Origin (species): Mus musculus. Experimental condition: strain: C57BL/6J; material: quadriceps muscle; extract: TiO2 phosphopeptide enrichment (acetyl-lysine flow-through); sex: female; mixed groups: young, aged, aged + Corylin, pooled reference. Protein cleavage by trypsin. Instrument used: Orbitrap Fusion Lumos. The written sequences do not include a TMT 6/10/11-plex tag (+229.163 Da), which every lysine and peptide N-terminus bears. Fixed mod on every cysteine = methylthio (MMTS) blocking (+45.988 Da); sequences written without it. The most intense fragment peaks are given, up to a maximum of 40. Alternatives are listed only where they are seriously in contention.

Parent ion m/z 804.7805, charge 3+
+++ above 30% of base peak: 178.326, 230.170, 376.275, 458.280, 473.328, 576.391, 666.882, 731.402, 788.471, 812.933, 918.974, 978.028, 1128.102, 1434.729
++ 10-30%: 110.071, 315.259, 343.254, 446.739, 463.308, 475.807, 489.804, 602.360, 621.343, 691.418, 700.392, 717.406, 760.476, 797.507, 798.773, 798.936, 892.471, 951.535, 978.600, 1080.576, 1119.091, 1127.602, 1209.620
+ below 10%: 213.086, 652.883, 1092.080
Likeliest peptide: LN[Deamidated]YKPQEEYPDLSK
Confidence in the match: 99%
Modified residues: deamidation on N2; Elemental formula: C102[13C]12H177N20[15N]3O33; Mass error: +0.2 ppm; Protein: Creatine kinase M-type (Ckm, P07310); Taxon: Mus musculus; Measured neutral mass: 2411.320 Da
Assigned peaks: 376.28 (y1 +K), 463.31 (y2 +S), 576.39 (y3 +L), 691.42 (y4 +D), 788.47 (y5 +P), 951.54 (y6 +Y), 1080.58 (y7 +E), 1209.62 (y8 +E), 1434.73 (y10 +PQ), 978.03 (y12^2 +YK), 343.25 (b1 +L), 458.28 (b2 +N[Deamidated]), 621.34 (b3 +Y), 978.60 (b4 +K), 489.80 (b4^2), 602.36 (b6^2 +PQ), 666.88 (b7^2 +E), 731.40 (b8^2 +E), 812.93 (b9^2 +Y), 918.97 (b11^2 +PD), 315.26 (a1), 798.77 (prec-18^3), 213.09 (PD internal), 230.17 (whole tag)